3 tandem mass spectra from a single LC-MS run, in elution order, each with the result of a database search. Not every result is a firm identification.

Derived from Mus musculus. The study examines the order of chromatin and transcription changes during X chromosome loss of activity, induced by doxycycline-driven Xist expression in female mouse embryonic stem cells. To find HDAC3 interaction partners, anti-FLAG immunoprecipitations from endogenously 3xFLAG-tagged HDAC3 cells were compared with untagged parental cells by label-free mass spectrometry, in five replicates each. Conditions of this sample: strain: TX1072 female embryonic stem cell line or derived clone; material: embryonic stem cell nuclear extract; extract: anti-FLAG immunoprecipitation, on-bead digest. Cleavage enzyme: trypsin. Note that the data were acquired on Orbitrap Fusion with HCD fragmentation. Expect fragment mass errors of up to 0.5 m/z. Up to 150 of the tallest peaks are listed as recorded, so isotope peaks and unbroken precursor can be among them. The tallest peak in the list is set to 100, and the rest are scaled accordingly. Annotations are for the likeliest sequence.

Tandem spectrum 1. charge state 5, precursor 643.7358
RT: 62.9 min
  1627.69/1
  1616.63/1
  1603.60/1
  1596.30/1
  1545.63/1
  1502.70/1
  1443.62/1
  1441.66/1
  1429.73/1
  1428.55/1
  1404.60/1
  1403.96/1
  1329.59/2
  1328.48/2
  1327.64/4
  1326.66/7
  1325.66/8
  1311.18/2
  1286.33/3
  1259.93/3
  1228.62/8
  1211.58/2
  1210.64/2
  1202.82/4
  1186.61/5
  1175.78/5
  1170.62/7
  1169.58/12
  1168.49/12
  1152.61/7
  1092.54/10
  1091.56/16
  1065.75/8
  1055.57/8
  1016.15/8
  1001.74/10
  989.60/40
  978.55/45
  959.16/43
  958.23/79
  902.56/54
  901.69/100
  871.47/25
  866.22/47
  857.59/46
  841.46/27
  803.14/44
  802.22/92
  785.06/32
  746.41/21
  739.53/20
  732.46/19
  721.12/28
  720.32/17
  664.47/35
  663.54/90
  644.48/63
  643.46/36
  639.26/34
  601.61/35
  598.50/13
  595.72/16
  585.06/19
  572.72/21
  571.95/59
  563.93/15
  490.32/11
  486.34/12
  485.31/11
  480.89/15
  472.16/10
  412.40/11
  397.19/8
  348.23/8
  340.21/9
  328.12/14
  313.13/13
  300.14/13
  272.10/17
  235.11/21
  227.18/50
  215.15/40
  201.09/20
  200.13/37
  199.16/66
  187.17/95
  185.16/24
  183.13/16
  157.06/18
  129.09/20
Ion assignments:
m/z 901.69: y15++
m/z 802.22: y13++
m/z 663.54: y11++
m/z 958.23: y16++
m/z 199.16: a2
m/z 227.18: b2
m/z 866.22: y14++
m/z 978.55: y8
m/z 601.61: y15+++
m/z 841.46: y7
m/z 871.47: b8
m/z 739.53: b7-NH3
m/z 157.06: y1-H2O
m/z 720.32: y12++
m/z 1091.56: y9
m/z 1169.58: b11-NH3
m/z 486.34: y4
m/z 1168.49: b11-H2O
m/z 1092.54: y9 iso1
m/z 340.21: b3
m/z 397.19: b4
m/z 1325.66: y11
m/z 1228.62: y10
m/z 1065.75: y18++
m/z 1326.66: y11 iso1
m/z 1170.62: b11-NH3 iso1
m/z 1186.61: b11
m/z 1211.58: y10-NH3
m/z 1210.64: y10-H2O
Suggested sequence: LIIGQQCDTITILAQ[+0.9840]YNPHIHQLNSHSR
Confidence in the match: 40%
Lower-ranked matches: LIIGQQCDTITILAQYN[+0.9840]PHIHQLNSHSR [35%]; LIIGQQCDTITILAQYNPHIHQLNSHSR via the M+1 peak [5%]; another sequence or form [20%]
Measured neutral mass: 3213.643 Da

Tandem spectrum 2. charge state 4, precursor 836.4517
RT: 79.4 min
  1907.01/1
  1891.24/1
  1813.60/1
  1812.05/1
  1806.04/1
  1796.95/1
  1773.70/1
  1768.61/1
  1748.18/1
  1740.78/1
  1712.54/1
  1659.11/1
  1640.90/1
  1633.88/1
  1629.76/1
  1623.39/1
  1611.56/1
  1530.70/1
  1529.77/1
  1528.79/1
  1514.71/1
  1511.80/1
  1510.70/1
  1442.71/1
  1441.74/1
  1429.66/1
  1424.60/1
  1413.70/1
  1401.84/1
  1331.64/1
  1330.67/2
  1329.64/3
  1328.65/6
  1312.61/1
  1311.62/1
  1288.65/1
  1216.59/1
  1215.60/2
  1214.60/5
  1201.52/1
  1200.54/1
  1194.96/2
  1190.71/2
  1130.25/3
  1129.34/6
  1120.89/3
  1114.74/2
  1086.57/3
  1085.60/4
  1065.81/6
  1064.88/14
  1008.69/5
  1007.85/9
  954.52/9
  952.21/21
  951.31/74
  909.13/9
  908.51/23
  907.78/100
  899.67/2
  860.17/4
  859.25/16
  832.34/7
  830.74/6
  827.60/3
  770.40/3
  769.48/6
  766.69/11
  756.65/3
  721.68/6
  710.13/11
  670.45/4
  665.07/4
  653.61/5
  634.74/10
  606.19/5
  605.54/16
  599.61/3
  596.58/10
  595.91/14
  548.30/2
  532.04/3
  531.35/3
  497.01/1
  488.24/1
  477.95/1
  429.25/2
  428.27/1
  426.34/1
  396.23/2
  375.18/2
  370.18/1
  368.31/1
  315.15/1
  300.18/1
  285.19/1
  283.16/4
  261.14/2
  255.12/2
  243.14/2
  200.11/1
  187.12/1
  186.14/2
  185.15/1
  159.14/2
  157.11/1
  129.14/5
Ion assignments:
m/z 907.78: y16++
m/z 951.31: y17++
m/z 859.25: y15++
m/z 605.54: y16+++
m/z 1064.88: y19++
m/z 595.91: y10++
m/z 710.13: y12++ or y19+++
m/z 766.69: y13++
m/z 634.74: y17+++
m/z 1007.85: y18++
m/z 954.52: b9
m/z 721.68: b13++
m/z 1328.65: b12
m/z 1129.34: y20++
m/z 769.48: b7
m/z 830.74: y14++
m/z 653.61: y11++
m/z 1214.60: b11
m/z 1085.60: b10
m/z 665.07: b12++
m/z 670.45: b6
m/z 1329.64: b12 iso1
m/z 531.35: y9++
m/z 770.40: b7 iso1
m/z 1086.57: b10 iso1
m/z 1215.60: b11 iso1
m/z 1190.71: y10
Suggested sequence: KIGELEVGQMENISPGQIIDEPIRPVNIPR via the M+1 peak
Confidence in the match: 45%
Lower-ranked matches: KIGELEVGQMENISPGQ[+0.9840]IIDEPIRPVNIPR [35%]; KIGELEVGQMEN[+0.9840]ISPGQIIDEPIRPVNIPR [5%]; another sequence or form [15%]
Measured neutral mass: 3341.778 Da (M+1 peak)

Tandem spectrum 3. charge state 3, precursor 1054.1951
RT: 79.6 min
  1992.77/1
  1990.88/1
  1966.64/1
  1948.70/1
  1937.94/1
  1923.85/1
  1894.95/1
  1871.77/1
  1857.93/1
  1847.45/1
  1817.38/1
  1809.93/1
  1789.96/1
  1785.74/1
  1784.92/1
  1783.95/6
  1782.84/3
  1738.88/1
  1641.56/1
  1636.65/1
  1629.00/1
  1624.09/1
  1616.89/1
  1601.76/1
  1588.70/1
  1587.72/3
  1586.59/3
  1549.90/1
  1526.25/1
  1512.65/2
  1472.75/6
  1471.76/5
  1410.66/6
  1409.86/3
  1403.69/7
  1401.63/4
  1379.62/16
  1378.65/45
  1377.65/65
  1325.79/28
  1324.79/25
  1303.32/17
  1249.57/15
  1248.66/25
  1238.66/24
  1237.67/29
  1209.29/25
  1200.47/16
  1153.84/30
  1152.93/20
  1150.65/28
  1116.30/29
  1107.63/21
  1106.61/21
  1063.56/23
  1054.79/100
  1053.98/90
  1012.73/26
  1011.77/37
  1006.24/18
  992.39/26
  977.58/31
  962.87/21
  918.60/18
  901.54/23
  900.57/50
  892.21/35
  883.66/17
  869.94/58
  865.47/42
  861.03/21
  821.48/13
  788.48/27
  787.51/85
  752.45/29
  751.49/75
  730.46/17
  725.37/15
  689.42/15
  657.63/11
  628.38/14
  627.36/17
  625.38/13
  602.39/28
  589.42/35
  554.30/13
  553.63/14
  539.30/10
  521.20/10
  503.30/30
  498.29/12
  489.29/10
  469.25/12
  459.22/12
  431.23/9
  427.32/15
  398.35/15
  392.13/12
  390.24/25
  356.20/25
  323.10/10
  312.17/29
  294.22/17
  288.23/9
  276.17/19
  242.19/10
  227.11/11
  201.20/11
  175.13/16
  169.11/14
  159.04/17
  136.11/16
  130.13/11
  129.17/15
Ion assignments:
m/z 787.51: y7
m/z 751.49: b7
m/z 1377.65: b13
m/z 900.57: y8
m/z 1378.65: b13 iso1
m/z 589.42: b11++
m/z 892.21: y16++
m/z 977.58: b9
m/z 503.30: y4
m/z 312.17: b6++
m/z 1237.67: y11
m/z 752.45: b7 iso1
m/z 602.39: y5
m/z 1150.65: y10
m/z 788.48: y7 iso1
m/z 992.39: y18++
m/z 1324.79: y12
m/z 390.24: y3
m/z 1248.66: b12
m/z 1238.66: y11 iso1
m/z 1063.56: y9
m/z 901.54: y8 iso1
m/z 1106.61: b10
m/z 276.17: y2
m/z 918.60: b17++
m/z 730.46: y6
m/z 175.13: y1
m/z 136.11: immonium Y
m/z 1249.57: b12 iso1
m/z 689.42: b13++
m/z 398.35: b3
m/z 129.17: a1
m/z 469.25: b4
m/z 242.19: a2
m/z 489.29: b9++
m/z 1472.75: y13 iso1
m/z 1471.76: y13
m/z 1782.84: y16
Suggested sequence: RIQAGPQPEEAAEPVDFSSSYLGQVLNTR via the M+1 peak
Confidence in the match: 85%
Lower-ranked matches: another sequence or form [15%]
PTMs: none; Formula: C137H215N39O47; Monoisotopic mass: 3158.5633 Da; Share of listed intensity explained: 50%; Measured neutral mass: 3159.563 Da (M+1 peak)